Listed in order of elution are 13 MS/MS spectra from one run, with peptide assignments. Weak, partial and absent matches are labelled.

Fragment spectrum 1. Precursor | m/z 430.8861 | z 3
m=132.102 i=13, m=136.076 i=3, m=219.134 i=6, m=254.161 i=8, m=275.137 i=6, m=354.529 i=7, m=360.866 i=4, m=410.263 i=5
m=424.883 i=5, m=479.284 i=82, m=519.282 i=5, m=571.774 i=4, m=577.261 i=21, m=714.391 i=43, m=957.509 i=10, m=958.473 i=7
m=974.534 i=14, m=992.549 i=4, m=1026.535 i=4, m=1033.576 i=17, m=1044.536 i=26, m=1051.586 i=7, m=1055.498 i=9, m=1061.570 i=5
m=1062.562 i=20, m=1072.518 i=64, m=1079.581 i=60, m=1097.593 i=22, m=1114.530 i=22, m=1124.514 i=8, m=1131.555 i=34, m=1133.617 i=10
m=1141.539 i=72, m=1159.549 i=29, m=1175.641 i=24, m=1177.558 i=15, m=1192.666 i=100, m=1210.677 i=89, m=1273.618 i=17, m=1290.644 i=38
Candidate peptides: unidentified

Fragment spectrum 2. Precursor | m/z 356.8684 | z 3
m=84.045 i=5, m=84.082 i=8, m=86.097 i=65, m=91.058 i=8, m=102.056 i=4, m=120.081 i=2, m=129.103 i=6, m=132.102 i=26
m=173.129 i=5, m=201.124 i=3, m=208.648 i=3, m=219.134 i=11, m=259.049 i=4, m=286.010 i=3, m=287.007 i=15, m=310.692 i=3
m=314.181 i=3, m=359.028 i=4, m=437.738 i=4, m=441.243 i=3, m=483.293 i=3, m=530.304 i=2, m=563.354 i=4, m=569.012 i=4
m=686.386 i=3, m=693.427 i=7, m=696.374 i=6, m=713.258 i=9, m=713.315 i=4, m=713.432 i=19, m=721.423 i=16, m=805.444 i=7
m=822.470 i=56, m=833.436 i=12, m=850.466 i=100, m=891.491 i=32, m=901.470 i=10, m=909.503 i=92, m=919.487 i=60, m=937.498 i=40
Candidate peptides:
* RIRHTGESL | 90%
Peak annotations:
ion	m/z
immonium E-H2O	84.05
immonium L/I	86.10
immonium E	102.06
y1	132.10
y2-H2O	201.12
y2	219.13
b4	563.35
a6	693.43
b6	721.42
a7	822.47
b7-NH3	833.44
b7	850.47
a8	909.50
b8-H2O	919.49
b8	937.50

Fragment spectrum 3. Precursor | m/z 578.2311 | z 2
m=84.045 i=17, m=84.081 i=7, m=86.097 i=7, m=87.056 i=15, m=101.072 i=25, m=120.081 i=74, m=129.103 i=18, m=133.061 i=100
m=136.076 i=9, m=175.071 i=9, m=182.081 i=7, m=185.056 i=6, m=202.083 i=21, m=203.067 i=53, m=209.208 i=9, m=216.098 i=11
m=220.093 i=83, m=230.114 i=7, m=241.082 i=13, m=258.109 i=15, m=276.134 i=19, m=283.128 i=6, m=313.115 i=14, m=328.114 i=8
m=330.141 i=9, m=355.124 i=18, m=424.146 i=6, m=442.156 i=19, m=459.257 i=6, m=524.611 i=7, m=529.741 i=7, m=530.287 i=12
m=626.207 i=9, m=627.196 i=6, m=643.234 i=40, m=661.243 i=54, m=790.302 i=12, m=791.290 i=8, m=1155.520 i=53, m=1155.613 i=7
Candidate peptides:
* QENSSDFQSN | 90%
Peak annotations:
ion	m/z
immonium E-H2O	84.05
immonium N	87.06
a1	101.07
immonium F	120.08
y1	133.06
internal SS	175.07
y2-H2O	202.08
y2-NH3	203.07
internal QS	216.10
y2	220.09
a2	230.11
b2-NH3	241.08
b2	258.11
internal FQ	276.13
y3-H2O	330.14
b3-NH3	355.12
b4-NH3	442.16
b6-H2O	643.23
b6	661.24
b7-H2O	790.30
b7-NH3	791.29

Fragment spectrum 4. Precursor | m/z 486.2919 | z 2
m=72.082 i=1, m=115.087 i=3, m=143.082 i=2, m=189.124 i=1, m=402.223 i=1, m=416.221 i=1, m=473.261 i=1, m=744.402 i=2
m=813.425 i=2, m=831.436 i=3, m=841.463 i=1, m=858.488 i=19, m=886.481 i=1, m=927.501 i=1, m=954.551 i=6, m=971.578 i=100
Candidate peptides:
* RVRVSGQGL | 25%
Peak annotations:
ion	m/z
immonium V	72.08
y2	189.12
parent	971.58

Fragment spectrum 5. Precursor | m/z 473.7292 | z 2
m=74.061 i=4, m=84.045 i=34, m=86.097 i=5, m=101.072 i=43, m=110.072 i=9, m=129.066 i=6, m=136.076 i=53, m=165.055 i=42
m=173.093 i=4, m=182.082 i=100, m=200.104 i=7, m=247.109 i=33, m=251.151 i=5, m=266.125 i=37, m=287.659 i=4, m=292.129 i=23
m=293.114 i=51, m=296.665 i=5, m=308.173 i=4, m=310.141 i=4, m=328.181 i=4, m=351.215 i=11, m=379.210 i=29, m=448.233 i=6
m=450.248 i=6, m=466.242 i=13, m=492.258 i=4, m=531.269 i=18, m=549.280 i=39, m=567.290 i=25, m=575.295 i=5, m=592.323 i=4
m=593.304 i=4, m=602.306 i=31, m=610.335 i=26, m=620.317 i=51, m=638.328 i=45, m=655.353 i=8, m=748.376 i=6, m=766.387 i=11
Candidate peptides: no peptide assigned

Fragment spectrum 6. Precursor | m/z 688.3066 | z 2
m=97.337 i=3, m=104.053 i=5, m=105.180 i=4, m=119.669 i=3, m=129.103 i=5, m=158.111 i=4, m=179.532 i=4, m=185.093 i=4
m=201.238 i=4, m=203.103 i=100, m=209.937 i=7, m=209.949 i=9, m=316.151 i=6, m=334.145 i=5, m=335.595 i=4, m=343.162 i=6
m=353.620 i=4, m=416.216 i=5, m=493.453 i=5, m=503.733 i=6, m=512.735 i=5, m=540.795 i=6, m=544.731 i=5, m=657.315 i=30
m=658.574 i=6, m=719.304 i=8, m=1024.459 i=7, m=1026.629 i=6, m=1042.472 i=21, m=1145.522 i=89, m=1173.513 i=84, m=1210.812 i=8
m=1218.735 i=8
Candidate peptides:
* SPRMGQPGSGSMPS | 90%
Peak annotations:
ion	m/z
immonium M	104.05
b2	185.09
y2	203.10
y3	334.15
b11-H2O(2+)	512.74
b6	657.32
y8	719.30
b11-H2O	1024.46
b11	1042.47
a12	1145.52
b12	1173.51

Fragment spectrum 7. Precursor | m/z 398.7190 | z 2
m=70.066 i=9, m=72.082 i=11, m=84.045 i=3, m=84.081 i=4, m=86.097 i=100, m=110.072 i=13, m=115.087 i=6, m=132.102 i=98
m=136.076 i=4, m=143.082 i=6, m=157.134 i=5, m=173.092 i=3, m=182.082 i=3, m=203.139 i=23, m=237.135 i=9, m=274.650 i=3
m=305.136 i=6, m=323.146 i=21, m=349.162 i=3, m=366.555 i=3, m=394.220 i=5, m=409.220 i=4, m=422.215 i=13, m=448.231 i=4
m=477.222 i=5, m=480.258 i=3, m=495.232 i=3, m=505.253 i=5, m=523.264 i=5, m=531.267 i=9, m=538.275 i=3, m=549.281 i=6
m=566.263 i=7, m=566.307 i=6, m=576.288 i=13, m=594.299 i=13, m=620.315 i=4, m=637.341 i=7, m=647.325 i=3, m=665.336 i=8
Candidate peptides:
* GQHVTAAL | 90%
Peak annotations:
ion	m/z
immonium V	72.08
immonium Q-NH3	84.05
immonium L/I	86.10
immonium H	110.07
internal AA-CO	115.09
y1	132.10
internal AA	143.08
internal TA	173.09
y2	203.14
internal HV	237.14
b3-H2O	305.14
b3	323.15
a4	394.22
internal HVTA	409.22
b4	422.22
b5-H2O	505.25
b5	523.26
a6	566.31
b6-H2O	576.29
b6	594.30
a7	637.34
b7-H2O	647.33
b7	665.34

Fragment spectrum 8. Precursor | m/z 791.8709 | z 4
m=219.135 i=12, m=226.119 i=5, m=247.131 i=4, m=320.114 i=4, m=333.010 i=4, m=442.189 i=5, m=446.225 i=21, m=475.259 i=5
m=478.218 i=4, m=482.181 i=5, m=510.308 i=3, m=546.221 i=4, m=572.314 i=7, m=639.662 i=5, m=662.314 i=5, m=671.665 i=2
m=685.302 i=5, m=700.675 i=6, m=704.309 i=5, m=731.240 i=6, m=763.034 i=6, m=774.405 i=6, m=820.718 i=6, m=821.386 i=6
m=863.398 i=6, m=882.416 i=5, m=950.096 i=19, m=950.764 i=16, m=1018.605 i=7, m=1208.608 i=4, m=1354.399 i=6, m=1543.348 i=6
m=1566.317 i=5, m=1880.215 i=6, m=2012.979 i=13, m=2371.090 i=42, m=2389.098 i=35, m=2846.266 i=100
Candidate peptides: none found

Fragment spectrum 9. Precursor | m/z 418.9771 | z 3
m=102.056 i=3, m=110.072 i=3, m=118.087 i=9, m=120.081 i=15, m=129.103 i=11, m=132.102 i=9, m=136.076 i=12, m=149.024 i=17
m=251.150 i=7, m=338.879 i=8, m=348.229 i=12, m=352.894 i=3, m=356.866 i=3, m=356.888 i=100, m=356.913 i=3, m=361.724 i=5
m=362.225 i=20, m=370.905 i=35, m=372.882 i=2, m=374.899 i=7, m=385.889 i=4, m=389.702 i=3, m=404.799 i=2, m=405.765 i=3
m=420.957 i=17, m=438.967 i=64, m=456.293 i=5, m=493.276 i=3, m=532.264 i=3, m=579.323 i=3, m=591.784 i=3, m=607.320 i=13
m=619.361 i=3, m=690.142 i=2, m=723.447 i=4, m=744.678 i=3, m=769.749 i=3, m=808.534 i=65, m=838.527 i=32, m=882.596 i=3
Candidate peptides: unknown

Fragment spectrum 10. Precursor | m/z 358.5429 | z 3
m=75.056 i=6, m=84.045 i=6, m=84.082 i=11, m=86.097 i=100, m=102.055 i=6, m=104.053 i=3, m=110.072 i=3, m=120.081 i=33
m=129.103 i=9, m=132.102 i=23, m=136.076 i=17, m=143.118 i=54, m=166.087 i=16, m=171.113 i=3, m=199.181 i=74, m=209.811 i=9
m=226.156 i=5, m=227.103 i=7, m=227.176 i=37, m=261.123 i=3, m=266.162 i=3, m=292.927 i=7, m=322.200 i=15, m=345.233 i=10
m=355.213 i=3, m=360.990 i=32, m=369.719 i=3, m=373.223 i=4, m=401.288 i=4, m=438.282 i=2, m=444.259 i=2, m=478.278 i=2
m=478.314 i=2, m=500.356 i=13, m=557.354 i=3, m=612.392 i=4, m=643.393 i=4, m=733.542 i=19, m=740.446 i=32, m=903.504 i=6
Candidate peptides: no reliable match

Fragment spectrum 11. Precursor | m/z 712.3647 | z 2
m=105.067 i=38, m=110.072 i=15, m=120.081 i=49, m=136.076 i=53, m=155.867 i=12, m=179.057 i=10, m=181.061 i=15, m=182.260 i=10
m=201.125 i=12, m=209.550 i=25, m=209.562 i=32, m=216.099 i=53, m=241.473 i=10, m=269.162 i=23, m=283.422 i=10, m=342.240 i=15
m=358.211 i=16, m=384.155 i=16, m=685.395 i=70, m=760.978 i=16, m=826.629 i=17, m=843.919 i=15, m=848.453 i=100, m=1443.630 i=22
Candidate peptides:
* SQFNVYEVVNPK | 80%
Peak annotations:
ion	m/z
immonium F	120.08
immonium Y	136.08
b2	216.10
y3	358.21
y6	685.40
y7	848.45

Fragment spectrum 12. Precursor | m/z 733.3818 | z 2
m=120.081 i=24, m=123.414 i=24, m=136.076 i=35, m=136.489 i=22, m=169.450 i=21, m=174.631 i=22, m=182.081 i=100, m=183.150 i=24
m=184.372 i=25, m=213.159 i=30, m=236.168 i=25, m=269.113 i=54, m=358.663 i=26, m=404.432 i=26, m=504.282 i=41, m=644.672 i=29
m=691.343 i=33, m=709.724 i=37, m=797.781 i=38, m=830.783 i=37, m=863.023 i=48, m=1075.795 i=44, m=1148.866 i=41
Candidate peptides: none found

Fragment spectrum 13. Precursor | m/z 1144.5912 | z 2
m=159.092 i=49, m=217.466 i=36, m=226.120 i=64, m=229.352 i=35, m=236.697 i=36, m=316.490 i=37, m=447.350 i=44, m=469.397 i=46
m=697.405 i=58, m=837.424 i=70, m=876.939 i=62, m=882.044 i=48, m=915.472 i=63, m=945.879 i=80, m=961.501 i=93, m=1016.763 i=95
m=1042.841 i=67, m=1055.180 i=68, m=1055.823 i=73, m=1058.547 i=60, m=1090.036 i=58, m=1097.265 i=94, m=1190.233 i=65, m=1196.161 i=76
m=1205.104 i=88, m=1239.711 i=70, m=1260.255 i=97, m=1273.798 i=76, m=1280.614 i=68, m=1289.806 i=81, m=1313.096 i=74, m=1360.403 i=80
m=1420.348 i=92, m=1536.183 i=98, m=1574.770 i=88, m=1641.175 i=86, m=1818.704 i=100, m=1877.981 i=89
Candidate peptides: no reliable match

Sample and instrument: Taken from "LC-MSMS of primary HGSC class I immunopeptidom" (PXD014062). Sampled organism(s): Homo sapiens. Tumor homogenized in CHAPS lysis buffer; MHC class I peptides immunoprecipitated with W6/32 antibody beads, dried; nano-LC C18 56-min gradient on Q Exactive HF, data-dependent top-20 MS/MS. Experimental condition: material: ovarian tumor tissue; clinical group: high-grade serous ovarian carcinoma; extract: MHC class I immunoprecipitated peptides (W6/32). The analysis was done without digesting the sample with a protease. Spectra from Q Exactive HF.